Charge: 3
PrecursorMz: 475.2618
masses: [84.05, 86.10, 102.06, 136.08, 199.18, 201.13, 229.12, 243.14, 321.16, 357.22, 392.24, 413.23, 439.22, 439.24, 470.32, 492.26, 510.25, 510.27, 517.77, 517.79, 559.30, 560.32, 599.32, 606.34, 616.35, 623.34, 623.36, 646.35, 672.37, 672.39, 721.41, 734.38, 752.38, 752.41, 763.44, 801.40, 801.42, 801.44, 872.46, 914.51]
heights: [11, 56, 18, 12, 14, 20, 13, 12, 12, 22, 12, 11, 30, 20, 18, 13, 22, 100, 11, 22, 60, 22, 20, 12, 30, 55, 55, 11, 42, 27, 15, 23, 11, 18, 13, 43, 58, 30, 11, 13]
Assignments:
* 801.44 = y7
* 914.51 = y8 +L
* 413.23 = b4
* 510.27 = b5 +P
* 623.36 = b6 +L
* 492.26 = b5-18
* 84.05 = imm. E-18
* 86.10 = imm. L/I
* 102.06 = imm. E
Assignment: LMPAPLLSLPEDK
Assignment confidence: low, 50%
Other contenders: something unlisted (low, 50%)
Measured neutral mass: 1422.764 Da

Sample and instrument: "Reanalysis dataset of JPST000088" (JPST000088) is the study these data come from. Sample from Homo sapiens. Raw data were re-searched with three search engines and a combined score under target-decoy FDR control. Runs are repeated analyses of the same fibroblast line, with no experimental groups. Protease: trypsin. What were the spectra measured on? TripleTOF 5600.